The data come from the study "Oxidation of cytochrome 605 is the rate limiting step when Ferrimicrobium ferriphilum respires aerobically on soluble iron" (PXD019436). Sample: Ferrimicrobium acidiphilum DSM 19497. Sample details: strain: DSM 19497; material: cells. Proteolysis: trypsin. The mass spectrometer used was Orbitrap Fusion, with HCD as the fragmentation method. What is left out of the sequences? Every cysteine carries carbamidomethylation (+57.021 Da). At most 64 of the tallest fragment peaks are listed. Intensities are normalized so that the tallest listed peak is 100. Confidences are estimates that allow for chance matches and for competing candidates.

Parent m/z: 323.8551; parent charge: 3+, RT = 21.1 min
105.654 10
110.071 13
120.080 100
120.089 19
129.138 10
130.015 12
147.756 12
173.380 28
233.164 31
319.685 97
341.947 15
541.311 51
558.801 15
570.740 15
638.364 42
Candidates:
#1 FIAPGLHSK [90%]
PTMs: none
Elemental formula: C46H72N12O11
Calculated monoisotopic mass: 968.5444 Da
Precursor mass error: -0.9 ppm
Cleavages seen: 2 of 8
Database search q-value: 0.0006
Taxon: Ferrimicrobium acidiphilum
Observed mass: 968.543 Da
Residues the ladder does not order: F1-A3, G5-K9
Fragment matches:
* 110.071 = H immonium
* 120.080 = F immonium
* 233.164 = a2
* 319.685 = y6²⁺
* 541.311 = y5
* 638.364 = y6